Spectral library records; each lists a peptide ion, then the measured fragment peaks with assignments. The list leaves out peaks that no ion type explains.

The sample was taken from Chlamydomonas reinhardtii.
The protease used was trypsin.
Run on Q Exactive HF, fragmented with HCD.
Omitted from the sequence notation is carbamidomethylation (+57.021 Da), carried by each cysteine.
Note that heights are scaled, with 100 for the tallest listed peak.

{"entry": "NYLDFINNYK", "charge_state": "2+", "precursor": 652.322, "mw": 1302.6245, "peakList": {"120.081": [20, "imm. F"], "129.102": [9, "y1-H2O"], "130.086": [4, "y1-NH3"], "136.076": [58, "imm. Y"], "147.113": [6, "y1"], "250.119": [100, "a2"], "261.087": [4, "b2-NH3"], "278.114": [20, "b2"], "310.175": [6, "y2"], "375.202": [4, "int FIN"], "376.187": [8, "int LDF"], "391.197": [11, "b3"], "407.193": [5, "y3-NH3"], "424.219": [8, "y3"], "521.235": [7, "y4-NH3"], "538.262": [18, "y4"], "798.415": [11, "y6"], "913.440": [19, "y7"], "1026.526": [16, "y8"]}}
Confidence: 99%

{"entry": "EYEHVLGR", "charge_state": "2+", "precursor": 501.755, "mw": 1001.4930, "peakList": {"102.056": [31, "a1"], "110.072": [85, "imm. H"], "112.087": [4, "imm. R-NH3"], "136.076": [32, "imm. Y"], "158.093": [7, "y1-NH3"], "175.119": [30, "y1"], "209.140": [20, "int HV-CO"], "215.113": [13, "y2-NH3"], "232.141": [49, "y2"], "237.134": [23, "int HV"], "249.098": [16, "int EH-H2O"], "265.118": [81, "a2"], "267.108": [18, "int EH"], "275.102": [10, "b2-H2O"], "291.180": [79, "y5^2"], "293.112": [15, "b2"], "328.198": [7, "y3-NH3"], "345.224": [97, "y3"], "346.696": [21, "y6-H2O^2"], "348.166": [7, "int EHV-H2O"], "355.701": [12, "y6^2"], "366.177": [7, "int EHV"], "430.173": [5, "int YEH"], "437.232": [12, "y7^2"], "444.293": [100, "y4"], "492.748": [37, "precursor-H2O^2"], "531.221": [5, "a4"], "541.205": [34, "b4-H2O"], "559.216": [5, "b4"], "581.352": [68, "y5"], "640.270": [8, "b5-H2O"], "692.379": [8, "y6-H2O"], "710.393": [44, "y6"]}}
Confidence: 99%

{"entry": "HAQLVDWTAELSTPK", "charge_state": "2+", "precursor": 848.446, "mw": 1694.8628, "peakList": {"110.072": [72, "imm. H"], "129.102": [9, "y1-H2O"], "147.113": [10, "y1"], "159.092": [100, "imm. W"], "181.110": [16, "a2"], "209.104": [51, "b2"], "226.156": [7, "y2-H2O"], "244.165": [32, "y2"], "319.152": [21, "b3-H2O"], "337.160": [10, "b3"], "450.246": [10, "b4"], "549.319": [9, "b5"], "664.349": [8, "b6"], "1147.556": [8, "y10"]}}
Confidence: 90%